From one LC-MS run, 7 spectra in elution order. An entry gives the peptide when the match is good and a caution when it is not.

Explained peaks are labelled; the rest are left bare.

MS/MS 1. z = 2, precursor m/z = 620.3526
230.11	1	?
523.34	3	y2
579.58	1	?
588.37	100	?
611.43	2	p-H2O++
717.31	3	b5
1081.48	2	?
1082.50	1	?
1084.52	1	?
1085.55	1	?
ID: [+229.1629]-SEVGDFK[+229.1629] (prob. 60%)

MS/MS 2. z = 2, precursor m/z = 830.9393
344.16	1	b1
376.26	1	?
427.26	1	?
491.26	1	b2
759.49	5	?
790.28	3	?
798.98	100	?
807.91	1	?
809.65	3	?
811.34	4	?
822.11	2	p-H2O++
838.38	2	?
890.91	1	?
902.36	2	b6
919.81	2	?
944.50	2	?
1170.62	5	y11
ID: [+229.1629]-NM[+15.9949]PQADAMVLVAR (prob. 90%)

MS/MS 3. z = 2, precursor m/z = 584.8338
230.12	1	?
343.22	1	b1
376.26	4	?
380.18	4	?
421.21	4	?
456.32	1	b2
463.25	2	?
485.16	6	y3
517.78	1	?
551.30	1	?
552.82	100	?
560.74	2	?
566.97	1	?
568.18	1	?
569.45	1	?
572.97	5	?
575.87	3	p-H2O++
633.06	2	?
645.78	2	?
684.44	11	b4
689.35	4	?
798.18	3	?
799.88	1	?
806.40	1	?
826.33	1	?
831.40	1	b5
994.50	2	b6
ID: [+229.1629]-LLLDM[+15.9949]YR (prob. 55%); or [+229.1629]-IILDM[+15.9949]YR (prob. 35%)

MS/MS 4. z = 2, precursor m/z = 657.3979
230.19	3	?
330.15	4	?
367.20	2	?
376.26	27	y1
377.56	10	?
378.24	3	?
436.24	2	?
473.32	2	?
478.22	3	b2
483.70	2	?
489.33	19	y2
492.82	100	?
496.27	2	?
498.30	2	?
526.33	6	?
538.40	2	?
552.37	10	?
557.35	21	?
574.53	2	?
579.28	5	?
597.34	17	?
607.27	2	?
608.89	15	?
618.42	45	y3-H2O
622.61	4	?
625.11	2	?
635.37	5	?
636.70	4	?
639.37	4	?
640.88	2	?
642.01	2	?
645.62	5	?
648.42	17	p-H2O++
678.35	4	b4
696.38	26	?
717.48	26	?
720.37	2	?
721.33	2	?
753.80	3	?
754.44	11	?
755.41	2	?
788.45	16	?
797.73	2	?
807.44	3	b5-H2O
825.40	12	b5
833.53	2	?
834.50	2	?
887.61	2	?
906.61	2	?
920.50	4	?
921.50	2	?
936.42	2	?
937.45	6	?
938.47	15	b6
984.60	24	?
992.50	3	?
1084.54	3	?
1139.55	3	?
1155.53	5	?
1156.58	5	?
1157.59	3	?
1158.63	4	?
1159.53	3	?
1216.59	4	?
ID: [+229.1629]-M[+15.9949]TSLFIK[+229.1629] (prob. 95%)

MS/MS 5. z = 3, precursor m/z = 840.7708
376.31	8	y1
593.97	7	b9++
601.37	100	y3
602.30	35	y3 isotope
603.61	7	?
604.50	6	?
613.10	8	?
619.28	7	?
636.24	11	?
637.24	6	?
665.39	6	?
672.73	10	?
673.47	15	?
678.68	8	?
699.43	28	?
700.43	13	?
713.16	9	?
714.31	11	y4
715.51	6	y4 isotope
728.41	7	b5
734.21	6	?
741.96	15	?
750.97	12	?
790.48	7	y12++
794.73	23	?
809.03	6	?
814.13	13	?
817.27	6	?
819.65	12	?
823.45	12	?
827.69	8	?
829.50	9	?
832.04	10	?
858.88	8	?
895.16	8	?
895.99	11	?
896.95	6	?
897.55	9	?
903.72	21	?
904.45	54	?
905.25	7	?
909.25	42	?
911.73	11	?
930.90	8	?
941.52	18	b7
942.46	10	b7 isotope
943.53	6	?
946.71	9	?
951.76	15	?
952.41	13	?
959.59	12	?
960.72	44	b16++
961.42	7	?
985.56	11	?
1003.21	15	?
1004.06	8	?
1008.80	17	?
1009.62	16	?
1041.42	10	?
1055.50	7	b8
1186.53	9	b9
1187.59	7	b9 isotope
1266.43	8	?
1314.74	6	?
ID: [+229.1629]-GDVNLNVNMGSNSQM[+15.9949]IPQK[+229.1629] (prob. 80%); or [+229.1629]-GDVNLNVNM[+15.9949]GSNSQMIPQK[+229.1629] (prob. 10%)

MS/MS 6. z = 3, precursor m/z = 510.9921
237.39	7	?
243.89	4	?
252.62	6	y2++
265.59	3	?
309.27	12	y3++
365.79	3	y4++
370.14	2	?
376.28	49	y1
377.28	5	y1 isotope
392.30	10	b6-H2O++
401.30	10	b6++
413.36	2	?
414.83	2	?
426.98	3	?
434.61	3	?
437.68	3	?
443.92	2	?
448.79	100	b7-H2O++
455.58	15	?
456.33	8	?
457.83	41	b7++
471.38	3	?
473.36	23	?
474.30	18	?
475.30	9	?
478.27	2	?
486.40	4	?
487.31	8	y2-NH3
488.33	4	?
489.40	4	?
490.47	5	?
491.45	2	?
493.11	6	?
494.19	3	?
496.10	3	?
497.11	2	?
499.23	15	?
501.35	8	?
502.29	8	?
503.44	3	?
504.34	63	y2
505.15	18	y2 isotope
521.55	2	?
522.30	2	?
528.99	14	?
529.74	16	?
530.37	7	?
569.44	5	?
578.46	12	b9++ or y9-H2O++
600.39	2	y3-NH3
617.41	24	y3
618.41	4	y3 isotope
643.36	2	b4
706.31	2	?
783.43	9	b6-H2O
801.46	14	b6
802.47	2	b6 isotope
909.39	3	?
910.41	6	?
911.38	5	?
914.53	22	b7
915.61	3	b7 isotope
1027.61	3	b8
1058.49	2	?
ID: [+229.1629]-QLTAGTLLQK[+229.1629] (prob. 99%)

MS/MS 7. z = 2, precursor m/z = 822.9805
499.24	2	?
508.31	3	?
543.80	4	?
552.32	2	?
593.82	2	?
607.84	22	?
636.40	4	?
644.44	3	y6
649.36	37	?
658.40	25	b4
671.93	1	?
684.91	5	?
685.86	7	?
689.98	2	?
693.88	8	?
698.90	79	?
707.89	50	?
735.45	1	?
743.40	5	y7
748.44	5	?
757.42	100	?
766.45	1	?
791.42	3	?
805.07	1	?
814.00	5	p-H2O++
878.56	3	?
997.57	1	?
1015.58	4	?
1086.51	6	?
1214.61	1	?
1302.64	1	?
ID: [+229.1629]-LLSDFPVVPTATR (prob. 90%)

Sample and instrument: Source species: Homo sapiens. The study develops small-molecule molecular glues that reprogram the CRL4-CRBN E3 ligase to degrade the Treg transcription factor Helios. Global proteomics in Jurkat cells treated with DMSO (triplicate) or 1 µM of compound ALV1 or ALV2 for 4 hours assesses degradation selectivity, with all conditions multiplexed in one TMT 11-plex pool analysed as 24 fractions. Sample details: run type: fraction series; strain: Jurkat; material: cells; health: T-cell acute lymphoblastic leukemia cell line; time: 4 hours; tmt channels: vehicle (DMSO) x3, ALV1 1 µM, ALV2 1 µM; fraction: 5. Proteolysis: trypsin. Spectra from Orbitrap Fusion Lumos, fragmentation method CID. Fragments were measured at unit resolution, so match them within 0.5 m/z.